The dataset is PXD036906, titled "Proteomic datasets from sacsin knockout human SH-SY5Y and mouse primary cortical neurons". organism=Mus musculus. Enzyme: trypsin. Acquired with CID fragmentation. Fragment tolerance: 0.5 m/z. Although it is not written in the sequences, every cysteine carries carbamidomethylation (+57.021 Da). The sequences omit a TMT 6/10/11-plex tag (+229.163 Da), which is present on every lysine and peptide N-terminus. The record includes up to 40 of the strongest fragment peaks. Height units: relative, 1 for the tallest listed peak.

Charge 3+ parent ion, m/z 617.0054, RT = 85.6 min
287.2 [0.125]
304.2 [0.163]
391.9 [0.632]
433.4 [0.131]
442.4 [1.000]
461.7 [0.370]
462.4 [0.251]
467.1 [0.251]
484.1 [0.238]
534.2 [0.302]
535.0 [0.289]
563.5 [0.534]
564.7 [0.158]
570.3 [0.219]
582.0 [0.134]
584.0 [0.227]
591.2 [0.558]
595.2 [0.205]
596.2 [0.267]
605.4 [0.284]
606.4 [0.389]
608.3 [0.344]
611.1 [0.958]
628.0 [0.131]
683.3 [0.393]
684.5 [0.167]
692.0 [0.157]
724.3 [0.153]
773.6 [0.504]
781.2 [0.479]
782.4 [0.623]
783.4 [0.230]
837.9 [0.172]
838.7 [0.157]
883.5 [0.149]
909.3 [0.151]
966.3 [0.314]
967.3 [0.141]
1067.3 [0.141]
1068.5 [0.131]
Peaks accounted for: 442.4 b7^2+; 611.1 parent-18^3+; 782.4 b6 or y14^2+; 563.5 b10^2+; 773.6 b13^2+; 781.2 y6; 683.3 b5; 461.7 b8-18^2+; 966.3 y8; 534.2 y9^2+; 535.0 b9^2+; 467.1 y3; 484.1 y8^2+; 584.0 y10^2+; 570.3 b4; 595.2 y4; 837.9 b14^2+; 684.5 b5 isotope; 692.0 b12^2+; 724.3 y5; 909.3 y7; 883.5 b7; 967.3 y8 isotope; 1067.3 y9; 433.4 b7-18^2+; 628.0 b11^2+; 287.2 b1
Peptide matches:
#1 GIAVIVTGQGEQYER: high
Modified residues: only the fixed ones
Chemical formula: C78[13C]4H134N21[15N]O26
Calculated mass: 1847.9944 Da
Precursor error: -0.0 ppm
Explained intensity: 70%
Bond coverage: 12 of 14
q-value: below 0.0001
Protein: Spastin (Spast, Q9QYY8)
Location: 157-171
Organism: Mus musculus
Residues whose order the peaks leave open: I2-V4